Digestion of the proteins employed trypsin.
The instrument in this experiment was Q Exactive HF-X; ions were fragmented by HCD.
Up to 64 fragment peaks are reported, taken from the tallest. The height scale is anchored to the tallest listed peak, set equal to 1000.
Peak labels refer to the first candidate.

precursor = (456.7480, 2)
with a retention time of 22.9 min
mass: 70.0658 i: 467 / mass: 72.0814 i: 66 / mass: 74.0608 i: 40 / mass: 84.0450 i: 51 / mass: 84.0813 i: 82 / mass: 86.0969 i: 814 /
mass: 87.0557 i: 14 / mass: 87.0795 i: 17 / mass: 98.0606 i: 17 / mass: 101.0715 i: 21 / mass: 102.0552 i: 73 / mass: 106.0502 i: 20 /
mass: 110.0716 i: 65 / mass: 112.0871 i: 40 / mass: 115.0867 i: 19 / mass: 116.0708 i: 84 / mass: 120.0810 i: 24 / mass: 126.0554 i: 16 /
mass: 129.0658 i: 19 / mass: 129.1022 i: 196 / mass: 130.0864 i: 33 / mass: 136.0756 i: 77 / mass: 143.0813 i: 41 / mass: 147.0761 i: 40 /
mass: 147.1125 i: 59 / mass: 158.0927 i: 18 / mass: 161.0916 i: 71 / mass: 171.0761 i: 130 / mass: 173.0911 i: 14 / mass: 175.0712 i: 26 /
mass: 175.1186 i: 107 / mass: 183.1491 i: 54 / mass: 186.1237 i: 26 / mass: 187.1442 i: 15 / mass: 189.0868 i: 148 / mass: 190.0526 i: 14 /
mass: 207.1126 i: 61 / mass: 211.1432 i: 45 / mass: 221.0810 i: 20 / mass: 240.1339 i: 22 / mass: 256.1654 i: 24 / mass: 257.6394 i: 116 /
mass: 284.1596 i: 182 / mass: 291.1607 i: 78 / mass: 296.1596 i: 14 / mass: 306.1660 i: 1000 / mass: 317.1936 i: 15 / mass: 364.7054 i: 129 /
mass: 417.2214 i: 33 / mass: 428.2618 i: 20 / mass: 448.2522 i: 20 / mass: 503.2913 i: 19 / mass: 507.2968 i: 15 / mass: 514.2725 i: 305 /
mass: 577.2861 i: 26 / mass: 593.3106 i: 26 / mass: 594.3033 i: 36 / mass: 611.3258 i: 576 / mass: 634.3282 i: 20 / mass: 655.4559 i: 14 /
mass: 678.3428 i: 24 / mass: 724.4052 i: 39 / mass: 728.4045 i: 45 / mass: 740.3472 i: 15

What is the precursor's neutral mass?
Taking the proton mass 1.00728 off the m/z and then multiplying by 2 gives 911.481 Da.

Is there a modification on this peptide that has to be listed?
No reportable modification.

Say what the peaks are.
{"70.0658": "imm P", "74.0608": "imm T", "86.0969": "imm L/I", "87.0557": "imm N", "112.0871": "imm R-NH3", "158.0927": "y1-NH3+", "161.0916": "a2+", "171.0761": "b2-H2O+", "175.1186": "y1+", "183.1491": "internal LP-CO", "189.0868": "b2+", "211.1432": "internal LP", "257.6394": "y5++", "284.1596": "b3-H2O+", "306.1660": "y6++", "417.2214": "y4+", "514.2725": "y5+", "594.3033": "y6-NH3+", "611.3258": "y6+", "724.4052": "y7+"}

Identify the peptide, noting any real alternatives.
1) STLPPGNAR | very high

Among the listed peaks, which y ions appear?
y1, y4, y5, y6 and y7.

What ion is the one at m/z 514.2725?
m/z 514.2725 is labelled y5+, which refers to the last 5 residues (PGNAR), charge 1+.

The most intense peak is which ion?
Ion y6++ is the peak at m/z 306.1660: the last 6 residues (PPGNAR), charge 2+.